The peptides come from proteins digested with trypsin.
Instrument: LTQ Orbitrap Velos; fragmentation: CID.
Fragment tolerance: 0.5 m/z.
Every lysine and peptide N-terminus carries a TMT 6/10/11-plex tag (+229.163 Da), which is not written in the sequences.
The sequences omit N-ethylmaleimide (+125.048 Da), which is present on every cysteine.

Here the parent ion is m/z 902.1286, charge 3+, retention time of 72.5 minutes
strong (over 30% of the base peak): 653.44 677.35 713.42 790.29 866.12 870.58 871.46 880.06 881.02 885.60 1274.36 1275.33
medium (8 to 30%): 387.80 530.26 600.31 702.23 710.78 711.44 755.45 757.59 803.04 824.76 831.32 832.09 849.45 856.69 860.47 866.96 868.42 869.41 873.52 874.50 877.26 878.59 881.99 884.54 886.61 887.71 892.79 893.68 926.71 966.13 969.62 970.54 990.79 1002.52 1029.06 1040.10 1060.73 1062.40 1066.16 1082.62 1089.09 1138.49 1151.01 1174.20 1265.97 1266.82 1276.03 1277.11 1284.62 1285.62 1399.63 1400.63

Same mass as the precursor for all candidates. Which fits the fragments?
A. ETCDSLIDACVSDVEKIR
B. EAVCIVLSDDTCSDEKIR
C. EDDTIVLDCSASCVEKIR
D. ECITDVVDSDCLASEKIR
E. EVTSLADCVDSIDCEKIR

Selected: B, EAVCIVLSDDTCSDEKIR. Matched b and y ions per candidate: 6 for A, 12 for B, 4 for C, 3 for D and 4 for E.

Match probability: 99%
Fragment annotation: {"653.44": "y8++", "870.58": "b5", "710.78": "y9++", "387.80": "y4++", "1284.62": "b9", "1265.97": "b17++", "1399.63": "b10", "969.62": "b6", "1285.62": "b9 isotope", "868.42": "y12++", "1138.49": "y16++", "1082.62": "b7", "1400.63": "b10 isotope"}